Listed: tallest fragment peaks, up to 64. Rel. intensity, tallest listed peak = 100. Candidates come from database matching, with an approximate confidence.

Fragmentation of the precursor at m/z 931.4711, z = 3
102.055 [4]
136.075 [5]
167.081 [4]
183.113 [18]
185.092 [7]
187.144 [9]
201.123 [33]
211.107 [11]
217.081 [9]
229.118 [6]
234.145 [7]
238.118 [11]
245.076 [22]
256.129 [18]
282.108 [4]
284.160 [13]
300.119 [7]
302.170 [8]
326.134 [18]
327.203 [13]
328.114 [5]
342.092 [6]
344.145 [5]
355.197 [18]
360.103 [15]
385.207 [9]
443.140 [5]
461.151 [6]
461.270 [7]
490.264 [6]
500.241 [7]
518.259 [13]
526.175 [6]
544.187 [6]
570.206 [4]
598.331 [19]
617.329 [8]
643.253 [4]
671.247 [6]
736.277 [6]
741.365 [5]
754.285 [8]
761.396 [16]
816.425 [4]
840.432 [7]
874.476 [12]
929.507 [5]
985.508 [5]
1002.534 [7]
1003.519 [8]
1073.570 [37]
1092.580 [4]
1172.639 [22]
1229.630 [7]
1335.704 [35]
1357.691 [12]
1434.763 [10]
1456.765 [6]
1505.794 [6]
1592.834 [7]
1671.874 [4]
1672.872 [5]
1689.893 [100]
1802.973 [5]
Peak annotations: a1 = 102.055 | Y immonium = 136.075 | int(PS-H2O) = 167.081 | int(PS) = 185.092 | a2 = 201.123 | b2-H2O = 211.107 | int(DT) = 217.081 | b2 = 229.118 | y2 = 234.145 | int(PSA-H2O) = 238.118 | int(DE) = 245.076 | int(PSA) = 256.129 | int(TTV-H2O) = 284.160 | int(TTV) = 302.170 | b3-H2O = 326.134 | int(DED-H2O) = 342.092 | b3 = 344.145 | int(PSAV) = 355.197 | int(DED) = 360.103 | int(DEDT) = 461.151 | y4 = 461.270 | int(PSAVY) = 518.259 | b5-H2O = 570.206 | y5 = 598.331 | int(PSAVYV) = 617.329 | b6-H2O = 671.247 | y6 = 761.396 | y7 = 874.476 | y8-NH3 = 985.508 | y8 = 1002.534 | y9 = 1073.570 | y10 = 1172.639 | y11 = 1335.704 | y12 = 1434.763 | y13 = 1505.794 | y14 = 1592.834 | y15-H2O = 1671.874 | y15-NH3 = 1672.872 | y15 = 1689.893 | y16 = 1802.973
What it could be:
  EVDEDTTVTIPSAVYVAQLYHQVSK	99%
Formula: C124H194N30O43
Share of listed intensity explained: 76%
Measured neutral mass: 2791.391 Da

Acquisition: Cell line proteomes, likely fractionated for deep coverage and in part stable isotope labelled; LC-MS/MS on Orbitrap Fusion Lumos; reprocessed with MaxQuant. Digestion of the proteins employed trypsin. Measurements were performed with Orbitrap Fusion Lumos as the instrument.